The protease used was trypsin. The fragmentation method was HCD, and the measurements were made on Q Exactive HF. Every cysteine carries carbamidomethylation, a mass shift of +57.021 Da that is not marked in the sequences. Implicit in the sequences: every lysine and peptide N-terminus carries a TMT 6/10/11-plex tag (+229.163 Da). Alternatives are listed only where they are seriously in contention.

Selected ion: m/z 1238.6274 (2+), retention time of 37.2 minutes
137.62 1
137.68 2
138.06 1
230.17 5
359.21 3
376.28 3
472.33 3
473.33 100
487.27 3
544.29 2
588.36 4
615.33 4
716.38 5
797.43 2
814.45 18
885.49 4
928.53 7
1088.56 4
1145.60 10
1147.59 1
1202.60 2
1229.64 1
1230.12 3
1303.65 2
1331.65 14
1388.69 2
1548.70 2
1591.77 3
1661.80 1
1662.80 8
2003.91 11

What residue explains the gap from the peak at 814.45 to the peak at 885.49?
That is a gap of 71.04, so it matches alanine (A) (residue mass 71.04).

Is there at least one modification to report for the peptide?
No, none.

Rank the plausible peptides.
#1 EQGATVLCGGEPYAPEDPK [99%]

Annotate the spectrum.
376.28 = y1, 473.33 = y2, 588.36 = y3, 814.45 = y5, 885.49 = y6, 1388.69 = y11, 1661.80 = y13, 359.21 = b1, 487.27 = b2, 544.29 = b3, 615.33 = b4, 716.38 = b5, 928.53 = b7, 1088.56 = b8, 1202.60 = b10, 1331.65 = b11, 1591.77 = b13, 1662.80 = b14, 2003.91 = b17, 797.43 = b6-H2O, 1303.65 = a11, 1230.12 = precursor-NH3(2+), 230.17 = cleaved tag

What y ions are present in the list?
y1, y2, y3, y5, y6, y11 and y13.

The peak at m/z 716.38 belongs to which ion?
Ion: b5. m/z: 716.38. Corresponds to the first 5 residues (EQGAT), charge 1+.

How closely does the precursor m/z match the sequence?
The calculated m/z comes out at 1238.6251, for an error of +1.8 ppm.